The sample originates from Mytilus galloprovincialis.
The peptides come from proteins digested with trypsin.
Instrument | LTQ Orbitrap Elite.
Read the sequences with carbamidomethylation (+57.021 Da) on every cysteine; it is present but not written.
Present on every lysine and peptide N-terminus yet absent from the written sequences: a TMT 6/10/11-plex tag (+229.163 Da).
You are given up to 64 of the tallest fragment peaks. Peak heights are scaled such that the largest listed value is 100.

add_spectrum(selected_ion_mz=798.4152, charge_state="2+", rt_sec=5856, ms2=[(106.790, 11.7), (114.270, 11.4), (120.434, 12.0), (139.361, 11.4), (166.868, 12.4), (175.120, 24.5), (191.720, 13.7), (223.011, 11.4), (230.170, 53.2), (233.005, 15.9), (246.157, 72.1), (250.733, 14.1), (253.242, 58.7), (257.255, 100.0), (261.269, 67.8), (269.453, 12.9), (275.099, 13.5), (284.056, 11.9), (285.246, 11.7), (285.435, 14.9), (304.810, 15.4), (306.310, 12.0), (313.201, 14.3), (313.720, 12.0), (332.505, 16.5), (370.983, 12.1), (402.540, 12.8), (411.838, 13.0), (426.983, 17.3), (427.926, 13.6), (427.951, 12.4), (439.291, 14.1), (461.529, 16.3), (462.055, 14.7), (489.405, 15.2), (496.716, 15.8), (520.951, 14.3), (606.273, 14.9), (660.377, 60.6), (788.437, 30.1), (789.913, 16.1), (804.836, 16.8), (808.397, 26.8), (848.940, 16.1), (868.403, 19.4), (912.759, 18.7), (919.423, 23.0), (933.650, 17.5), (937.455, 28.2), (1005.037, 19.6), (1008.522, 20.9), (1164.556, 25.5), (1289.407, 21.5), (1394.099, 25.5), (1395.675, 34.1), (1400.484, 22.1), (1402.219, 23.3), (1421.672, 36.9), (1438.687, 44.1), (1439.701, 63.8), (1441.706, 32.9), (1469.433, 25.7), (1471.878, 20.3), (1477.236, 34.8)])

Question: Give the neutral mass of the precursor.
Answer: 1594.816 Da, i.e. (m/z − 1.00728) × 2.

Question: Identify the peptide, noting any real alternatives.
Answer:
  TTLDQYGVGADAR (prob. 0.99)

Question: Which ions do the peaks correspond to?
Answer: [(175.120, "y1"), (230.170, "cleaved tag"), (246.157, "y2"), (660.377, "b4"), (788.437, "b5"), (808.397, "y8"), (919.423, "y9-NH3"), (1008.522, "b7")]

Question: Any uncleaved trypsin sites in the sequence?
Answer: No.

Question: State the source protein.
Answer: Kindlin 2 (MGAL_10B009479, A0A8B6G210), residues 66 to 78.

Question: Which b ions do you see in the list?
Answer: b4, b5 and b7.